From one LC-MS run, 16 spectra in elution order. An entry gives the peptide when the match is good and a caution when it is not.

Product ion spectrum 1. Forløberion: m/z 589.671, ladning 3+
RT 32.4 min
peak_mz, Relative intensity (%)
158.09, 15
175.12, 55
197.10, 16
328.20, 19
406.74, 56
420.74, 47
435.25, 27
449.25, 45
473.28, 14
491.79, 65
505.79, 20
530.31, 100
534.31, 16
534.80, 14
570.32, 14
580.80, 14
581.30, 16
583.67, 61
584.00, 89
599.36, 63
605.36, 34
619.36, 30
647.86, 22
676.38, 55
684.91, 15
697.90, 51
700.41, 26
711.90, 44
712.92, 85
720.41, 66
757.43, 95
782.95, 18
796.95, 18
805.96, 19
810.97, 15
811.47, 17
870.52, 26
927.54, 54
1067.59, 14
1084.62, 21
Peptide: unknown

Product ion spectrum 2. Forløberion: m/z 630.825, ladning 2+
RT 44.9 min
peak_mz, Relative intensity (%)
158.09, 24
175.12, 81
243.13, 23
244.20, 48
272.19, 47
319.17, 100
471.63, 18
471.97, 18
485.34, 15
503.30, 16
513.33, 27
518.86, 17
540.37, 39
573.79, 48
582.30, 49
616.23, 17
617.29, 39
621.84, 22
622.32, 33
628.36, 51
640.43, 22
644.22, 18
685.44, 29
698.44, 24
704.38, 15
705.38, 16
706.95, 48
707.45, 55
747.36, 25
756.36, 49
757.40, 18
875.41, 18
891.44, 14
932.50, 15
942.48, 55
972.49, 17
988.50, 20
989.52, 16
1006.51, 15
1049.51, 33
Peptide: no peptide assigned

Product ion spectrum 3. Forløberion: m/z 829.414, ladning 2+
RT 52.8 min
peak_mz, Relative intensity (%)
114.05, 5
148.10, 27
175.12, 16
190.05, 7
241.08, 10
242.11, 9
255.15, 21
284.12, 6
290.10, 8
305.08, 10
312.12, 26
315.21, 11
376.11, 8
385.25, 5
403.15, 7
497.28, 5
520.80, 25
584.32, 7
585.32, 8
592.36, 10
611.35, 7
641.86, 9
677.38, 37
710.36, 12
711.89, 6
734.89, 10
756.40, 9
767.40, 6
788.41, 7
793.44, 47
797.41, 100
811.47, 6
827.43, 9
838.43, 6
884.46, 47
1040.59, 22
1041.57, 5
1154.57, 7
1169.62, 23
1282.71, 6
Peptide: [Acetyl]-M[Oxidation]DALEKGAVTSGPAPR
Confidence in the match: 98%
Ion assignments: 175.12 y1 | 190.05 b1 | 241.08 b2-CH4SO | 242.11 int(SGP) | 255.15 y2-NH3 | 305.08 b2 | 312.12 b3-CH4SO | 376.11 b3 | 497.28 y5 | 520.80 y11^2 | 584.32 y6 | 585.32 y12^2 | 641.86 y13^2 | 677.38 y14^2 | 734.89 y15^2 | 767.40 y8-NH3 | 797.41 p-CH4SO^2 | 838.43 y9-NH3 | 1040.59 y11 | 1154.57 b12-CH4SO | 1169.62 y12 | 1282.71 y13

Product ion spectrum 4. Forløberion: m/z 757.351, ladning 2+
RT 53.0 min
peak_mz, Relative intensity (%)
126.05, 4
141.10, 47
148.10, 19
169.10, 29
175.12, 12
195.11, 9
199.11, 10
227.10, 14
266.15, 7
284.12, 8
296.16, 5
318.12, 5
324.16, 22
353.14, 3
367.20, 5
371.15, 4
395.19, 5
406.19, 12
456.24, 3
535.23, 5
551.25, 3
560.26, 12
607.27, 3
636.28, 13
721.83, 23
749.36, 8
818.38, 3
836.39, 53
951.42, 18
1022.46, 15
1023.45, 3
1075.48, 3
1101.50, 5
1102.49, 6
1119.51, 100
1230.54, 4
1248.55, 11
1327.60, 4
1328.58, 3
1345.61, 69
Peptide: APPEPADSLTEAC[Carbamidomethyl]R
Confidence in the match: 99%
Ion assignments: 141.10 a2 | 169.10 b2 | 175.12 y1 | 195.11 int(PP) | 199.11 int(PE-CO) | 227.10 int(PE) | 266.15 b3 | 284.12 int(PAD) | 318.12 y2-NH3 | 324.16 int(PPE) | 367.20 a4 | 371.15 int(PADS) | 395.19 b4 | 406.19 y3 | 535.23 y4 | 551.25 y10-H2O^2 | 560.26 y10^2 | 607.27 int(PPEPAD) | 636.28 y5 | 721.83 y13^2 | 749.36 y6 | 818.38 y7-H2O | 836.39 y7 | 951.42 y8 | 1022.46 y9 | 1101.50 y10-H2O | 1102.49 y10-NH3 | 1119.51 y10 | 1230.54 y11-H2O | 1248.55 y11 | 1327.60 y12-H2O | 1328.58 y12-NH3 | 1345.61 y12

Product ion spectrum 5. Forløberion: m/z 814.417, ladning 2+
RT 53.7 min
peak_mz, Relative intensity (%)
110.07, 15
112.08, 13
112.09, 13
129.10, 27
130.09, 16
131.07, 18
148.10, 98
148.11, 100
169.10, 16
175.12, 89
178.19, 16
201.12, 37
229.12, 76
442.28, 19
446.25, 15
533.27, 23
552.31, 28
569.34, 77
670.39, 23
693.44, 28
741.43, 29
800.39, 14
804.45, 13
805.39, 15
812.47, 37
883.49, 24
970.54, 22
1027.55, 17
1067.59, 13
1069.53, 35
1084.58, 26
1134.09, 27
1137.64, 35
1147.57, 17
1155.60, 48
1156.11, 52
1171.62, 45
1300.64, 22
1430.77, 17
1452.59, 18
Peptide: VEVESGGSAAATPPLSR
Confidence in the match: 99%
Ion assignments: 112.09 immonium R-NH3 | 175.12 y1 | 201.12 a2 | 229.12 b2 | 552.31 y5-NH3 | 569.34 y5 | 670.39 y6 | 741.43 y7 | 812.47 y8 | 883.49 y9 | 970.54 y10 | 1027.55 y11 | 1084.58 y12 | 1171.62 y13 | 1300.64 y14

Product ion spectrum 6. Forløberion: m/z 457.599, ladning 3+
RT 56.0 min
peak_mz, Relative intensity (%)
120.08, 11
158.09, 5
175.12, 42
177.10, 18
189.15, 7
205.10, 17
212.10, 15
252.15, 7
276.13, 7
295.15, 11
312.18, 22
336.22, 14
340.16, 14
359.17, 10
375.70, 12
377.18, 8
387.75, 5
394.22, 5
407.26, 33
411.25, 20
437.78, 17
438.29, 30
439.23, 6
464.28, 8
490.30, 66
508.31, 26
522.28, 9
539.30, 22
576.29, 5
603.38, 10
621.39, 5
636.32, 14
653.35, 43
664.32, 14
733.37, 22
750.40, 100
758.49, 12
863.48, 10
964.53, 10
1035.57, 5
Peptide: no confident match

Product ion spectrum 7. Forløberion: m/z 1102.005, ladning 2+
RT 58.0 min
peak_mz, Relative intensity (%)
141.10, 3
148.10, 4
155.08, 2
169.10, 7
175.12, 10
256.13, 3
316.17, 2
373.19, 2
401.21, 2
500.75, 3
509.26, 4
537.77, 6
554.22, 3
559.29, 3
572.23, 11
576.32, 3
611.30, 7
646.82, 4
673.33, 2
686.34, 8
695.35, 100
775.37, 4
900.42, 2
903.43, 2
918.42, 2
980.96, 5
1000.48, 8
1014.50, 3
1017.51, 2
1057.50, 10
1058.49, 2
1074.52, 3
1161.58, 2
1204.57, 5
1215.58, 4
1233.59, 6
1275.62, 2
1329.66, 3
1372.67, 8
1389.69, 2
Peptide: [Acetyl]-AEPGTGSGDPAFGPGASESGTRR
Confidence in the match: 90%
Ion assignments: 141.10 int(PA-CO) | 155.08 int(PG) | 169.10 int(PA) | 175.12 y1 | 256.13 int(PGT) | 316.17 int(PAF) | 373.19 int(PAFG) | 537.77 y11^2 | 559.29 y5-NH3 | 576.32 y5 | 611.30 y12^2 | 646.82 y13^2 | 686.34 y14-H2O^2 | 695.35 y14^2 | 775.37 y7-NH3 | 903.43 y9-NH3 | 980.96 y21^2 | 1000.48 y10-NH3 | 1017.51 y10 | 1057.50 y11-NH3 | 1074.52 y11 | 1204.57 y12-NH3 | 1372.67 y14-NH3 | 1389.69 y14

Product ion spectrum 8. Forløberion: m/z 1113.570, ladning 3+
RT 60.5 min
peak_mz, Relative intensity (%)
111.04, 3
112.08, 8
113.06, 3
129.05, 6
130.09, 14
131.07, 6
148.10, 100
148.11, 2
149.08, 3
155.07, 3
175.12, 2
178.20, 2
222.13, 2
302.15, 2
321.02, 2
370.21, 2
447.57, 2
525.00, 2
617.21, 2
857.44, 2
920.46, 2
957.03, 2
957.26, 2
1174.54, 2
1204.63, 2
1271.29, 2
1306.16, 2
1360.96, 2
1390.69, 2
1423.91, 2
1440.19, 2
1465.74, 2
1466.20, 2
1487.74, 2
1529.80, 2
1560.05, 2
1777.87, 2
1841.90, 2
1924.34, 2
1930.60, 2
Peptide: none found

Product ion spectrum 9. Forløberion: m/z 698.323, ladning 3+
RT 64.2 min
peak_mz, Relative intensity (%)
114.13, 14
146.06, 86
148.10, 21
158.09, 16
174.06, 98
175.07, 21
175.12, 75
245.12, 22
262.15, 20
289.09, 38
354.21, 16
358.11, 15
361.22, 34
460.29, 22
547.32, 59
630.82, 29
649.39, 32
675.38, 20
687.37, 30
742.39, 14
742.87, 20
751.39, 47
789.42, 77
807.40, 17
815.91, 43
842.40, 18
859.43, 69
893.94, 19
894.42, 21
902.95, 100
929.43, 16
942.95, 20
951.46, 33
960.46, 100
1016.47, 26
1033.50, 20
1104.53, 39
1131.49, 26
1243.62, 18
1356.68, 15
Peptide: [Acetyl]-MDSSEQLRAEDNQSVVSR
Confidence in the match: 99%
Ion assignments: 146.06 a1 | 158.09 y1-NH3 | 174.06 b1 | 175.07 int(SS) | 175.12 y1 | 245.12 y2-NH3 | 262.15 y2 | 289.09 b2 | 358.11 b3-H2O | 361.22 y3 | 460.29 y4 | 547.32 y5 | 630.82 y11^2 | 675.38 y6 | 687.37 y12^2 | 742.39 y13-H2O^2 | 742.87 y13-NH3^2 | 751.39 y13^2 | 789.42 y7 | 807.40 y14-NH3^2 | 815.91 y14^2 | 859.43 y15^2 | 893.94 y16-H2O^2 | 902.95 y16^2 | 951.46 y17-H2O^2 | 960.46 y17^2 | 1016.47 y9-NH3 | 1033.50 y9 | 1104.53 y10 | 1356.68 y12-NH3

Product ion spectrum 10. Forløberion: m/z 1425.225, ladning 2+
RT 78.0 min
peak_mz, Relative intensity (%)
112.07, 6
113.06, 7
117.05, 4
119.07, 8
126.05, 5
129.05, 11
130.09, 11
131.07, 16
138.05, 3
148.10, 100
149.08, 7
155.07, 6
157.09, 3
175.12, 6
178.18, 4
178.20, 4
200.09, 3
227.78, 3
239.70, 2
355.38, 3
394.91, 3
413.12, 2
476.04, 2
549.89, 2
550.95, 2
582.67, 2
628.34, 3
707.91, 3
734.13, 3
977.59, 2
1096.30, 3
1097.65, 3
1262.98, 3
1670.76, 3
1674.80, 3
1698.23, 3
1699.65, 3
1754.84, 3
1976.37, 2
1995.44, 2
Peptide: unidentified

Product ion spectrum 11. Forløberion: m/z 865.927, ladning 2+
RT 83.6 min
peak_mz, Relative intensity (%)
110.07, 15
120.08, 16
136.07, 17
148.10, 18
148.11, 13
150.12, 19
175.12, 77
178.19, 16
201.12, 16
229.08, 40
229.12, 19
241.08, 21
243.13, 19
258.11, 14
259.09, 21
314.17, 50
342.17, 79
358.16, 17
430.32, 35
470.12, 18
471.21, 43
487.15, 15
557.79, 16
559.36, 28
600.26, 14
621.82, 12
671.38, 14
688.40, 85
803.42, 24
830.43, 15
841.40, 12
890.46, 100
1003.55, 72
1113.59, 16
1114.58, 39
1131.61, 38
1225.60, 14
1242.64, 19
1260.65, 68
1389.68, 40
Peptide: none found

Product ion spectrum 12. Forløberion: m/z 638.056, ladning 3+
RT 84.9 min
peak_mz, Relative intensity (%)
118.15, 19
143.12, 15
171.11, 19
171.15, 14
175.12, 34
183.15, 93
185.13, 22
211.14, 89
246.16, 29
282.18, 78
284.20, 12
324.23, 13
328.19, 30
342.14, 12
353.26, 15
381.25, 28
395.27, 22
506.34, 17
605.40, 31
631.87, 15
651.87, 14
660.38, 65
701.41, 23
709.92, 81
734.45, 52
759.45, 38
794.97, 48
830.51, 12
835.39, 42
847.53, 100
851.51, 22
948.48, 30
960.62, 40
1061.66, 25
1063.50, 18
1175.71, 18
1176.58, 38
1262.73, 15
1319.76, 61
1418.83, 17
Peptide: no peptide assigned

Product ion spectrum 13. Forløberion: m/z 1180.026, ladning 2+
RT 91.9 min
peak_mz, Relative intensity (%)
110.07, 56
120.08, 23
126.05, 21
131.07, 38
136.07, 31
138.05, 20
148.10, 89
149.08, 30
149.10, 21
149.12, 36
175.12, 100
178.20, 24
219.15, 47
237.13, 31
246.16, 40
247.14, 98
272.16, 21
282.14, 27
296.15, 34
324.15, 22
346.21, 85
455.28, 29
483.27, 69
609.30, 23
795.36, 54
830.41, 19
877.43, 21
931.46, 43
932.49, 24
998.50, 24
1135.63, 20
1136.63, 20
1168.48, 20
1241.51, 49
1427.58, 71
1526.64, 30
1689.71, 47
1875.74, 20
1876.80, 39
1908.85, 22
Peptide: no peptide assigned

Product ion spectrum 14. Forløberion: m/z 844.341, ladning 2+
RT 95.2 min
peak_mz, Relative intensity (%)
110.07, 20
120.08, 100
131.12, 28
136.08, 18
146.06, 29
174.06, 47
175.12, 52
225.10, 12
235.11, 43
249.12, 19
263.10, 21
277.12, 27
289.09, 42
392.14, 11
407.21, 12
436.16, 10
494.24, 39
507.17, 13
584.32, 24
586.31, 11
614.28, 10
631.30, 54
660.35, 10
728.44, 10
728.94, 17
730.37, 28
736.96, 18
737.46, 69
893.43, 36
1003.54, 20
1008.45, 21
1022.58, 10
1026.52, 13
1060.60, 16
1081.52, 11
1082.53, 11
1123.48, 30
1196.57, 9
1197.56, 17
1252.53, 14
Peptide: unidentified

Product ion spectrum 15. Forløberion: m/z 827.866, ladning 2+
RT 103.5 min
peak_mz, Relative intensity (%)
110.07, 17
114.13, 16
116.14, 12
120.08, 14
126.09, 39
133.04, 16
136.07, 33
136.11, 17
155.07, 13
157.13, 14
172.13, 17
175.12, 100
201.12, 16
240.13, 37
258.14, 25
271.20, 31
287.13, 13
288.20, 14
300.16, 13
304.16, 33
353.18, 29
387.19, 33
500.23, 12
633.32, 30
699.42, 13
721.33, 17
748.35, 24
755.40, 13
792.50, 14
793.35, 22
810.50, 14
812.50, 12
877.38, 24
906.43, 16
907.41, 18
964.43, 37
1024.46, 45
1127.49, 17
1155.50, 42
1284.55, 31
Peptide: [Acetyl]-ASK[Acetyl]EMFEDTVEER
Confidence in the match: 99%
Ion assignments: 120.08 immonium F | 126.09 immonium K(ac)-NH3 | 175.12 y1 | 201.12 int(TV) | 240.13 int(SK[Acetyl]-H2O) | 258.14 int(SK[Acetyl]) | 287.13 y2-NH3 | 300.16 int(K[Acetyl]E) | 304.16 y2 | 353.18 b3-H2O | 387.19 int(SK[Acetyl]E) | 500.23 b4 | 633.32 y5 | 748.35 y6 | 877.38 y7 | 1024.46 y8 | 1155.50 y9 | 1284.55 y10

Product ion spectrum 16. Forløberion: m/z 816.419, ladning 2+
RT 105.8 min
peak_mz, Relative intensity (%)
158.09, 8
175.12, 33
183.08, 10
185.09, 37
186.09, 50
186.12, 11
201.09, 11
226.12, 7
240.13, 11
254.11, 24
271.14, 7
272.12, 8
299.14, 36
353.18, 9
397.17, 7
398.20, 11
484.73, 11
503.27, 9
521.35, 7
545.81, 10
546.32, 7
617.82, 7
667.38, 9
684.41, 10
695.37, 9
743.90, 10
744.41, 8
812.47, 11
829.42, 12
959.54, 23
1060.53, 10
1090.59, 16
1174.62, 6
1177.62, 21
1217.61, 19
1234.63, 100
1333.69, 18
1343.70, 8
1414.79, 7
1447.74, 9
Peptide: none found

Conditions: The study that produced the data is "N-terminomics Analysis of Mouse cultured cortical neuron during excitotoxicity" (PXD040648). This sample is of Mus musculus origin. Experimental condition: strain: C57BL/6; material: primary cortical neurons (embryonic, 7 days in vitro); medium: neurobasal medium with B27; extract: N-terminal peptide enrichment (TAILS); fraction: fraction 1. Digestion was done with trypsin. For these measurements the instrument was LTQ Orbitrap and fragmentation was done by HCD.